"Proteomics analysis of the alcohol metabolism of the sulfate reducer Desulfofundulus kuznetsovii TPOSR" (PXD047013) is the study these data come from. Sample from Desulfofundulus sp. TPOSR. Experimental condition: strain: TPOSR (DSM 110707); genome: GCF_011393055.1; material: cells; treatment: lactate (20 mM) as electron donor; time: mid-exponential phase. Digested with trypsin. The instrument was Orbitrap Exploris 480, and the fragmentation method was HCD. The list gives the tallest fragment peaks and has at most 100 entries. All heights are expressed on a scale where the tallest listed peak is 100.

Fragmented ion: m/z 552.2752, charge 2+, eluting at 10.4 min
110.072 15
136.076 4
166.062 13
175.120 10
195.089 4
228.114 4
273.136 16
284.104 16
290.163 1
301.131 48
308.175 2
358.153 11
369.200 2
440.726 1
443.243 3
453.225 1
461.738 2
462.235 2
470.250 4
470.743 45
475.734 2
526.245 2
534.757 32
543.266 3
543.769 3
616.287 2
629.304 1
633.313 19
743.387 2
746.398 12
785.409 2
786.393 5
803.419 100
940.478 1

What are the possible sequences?
YHGIYTGHR (confidence 99%)

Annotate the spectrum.
110.072: H immonium | 136.076: Y immonium | 175.120: y1 | 195.089: internal-HG | 273.136: a2 | 301.131: b2 | 308.175: internal-HGI | 358.153: b3 | 369.200: y3 | 453.225: b4-H2O | 461.738: y8-H2O^2 | 470.250: y4 | 470.743: y8^2 | 543.266: p-H2O^2 | 543.769: p-H2O^2 iso1 | 616.287: b5-H2O | 633.313: y5 | 746.398: y6 | 785.409: y7-H2O | 786.393: y7-NH3 | 803.419: y7 | 940.478: y8

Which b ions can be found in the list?
b2 and b3.